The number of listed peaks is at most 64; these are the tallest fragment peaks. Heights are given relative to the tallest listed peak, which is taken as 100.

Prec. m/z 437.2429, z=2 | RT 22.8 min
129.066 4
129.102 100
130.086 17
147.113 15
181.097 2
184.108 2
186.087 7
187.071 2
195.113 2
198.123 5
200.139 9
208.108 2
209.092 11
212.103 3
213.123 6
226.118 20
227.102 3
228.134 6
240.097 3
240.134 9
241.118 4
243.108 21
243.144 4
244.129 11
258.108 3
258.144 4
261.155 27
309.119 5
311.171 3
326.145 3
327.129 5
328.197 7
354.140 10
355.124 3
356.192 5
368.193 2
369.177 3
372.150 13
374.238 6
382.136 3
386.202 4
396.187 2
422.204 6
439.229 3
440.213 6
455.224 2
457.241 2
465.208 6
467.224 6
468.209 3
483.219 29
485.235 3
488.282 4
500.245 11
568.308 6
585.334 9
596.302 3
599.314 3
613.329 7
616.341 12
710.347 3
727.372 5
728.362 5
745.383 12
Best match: KEGANINK
Confidence: 99%
Elemental formula: C36H64N12O13 | Calculated monoisotopic mass: 872.4716 Da | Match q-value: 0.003 | Observed mass: 872.471 Da | Termini: one end was not made by the enzyme | Residues the ladder does not order: G3-A4
Matched peaks:
y1-H2O+	129.102
y1-NH3+	130.086
y1+	147.113
internal EGA-H2O	240.097
b2-H2O+	240.134
b2-NH3+	241.118
internal GAN	243.108
y2-H2O+	243.144
y2-NH3+	244.129
internal EGA	258.108
b2+	258.144
y2+	261.155
internal GANI	356.192
b4-H2O+	368.193
b4-NH3+	369.177
internal EGAN	372.150
y3+	374.238
b4+	386.202
b5-NH3+	483.219
y4+	488.282
b5+	500.245
a6+	585.334
b6-NH3+	596.302
y6-NH3+	599.314
b6+	613.329
y6+	616.341
b7-NH3+	710.347
b7+	727.372
y7-NH3+	728.362
y7+	745.383

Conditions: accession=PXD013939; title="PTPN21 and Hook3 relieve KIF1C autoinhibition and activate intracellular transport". The sample comes from Homo sapiens. Crosslinking mass spectrometry of purified recombinant human KIF1C-GFP to probe intramolecular autoinhibitory contacts between motor domain and stalk. KIF1C was crosslinked alone at physiological salt, alone at high salt, or together with the PTPN21 FERM domain, using BS3 or EDC crosslinkers. Experimental condition: material: purified recombinant KIF1C-GFP with PTPN21 FERM domain; treatment: PTPN21 FERM domain; salt: 150 mM NaCl. Proteins were subjected to digestion with trypsin. What were the spectra measured on? Orbitrap Fusion.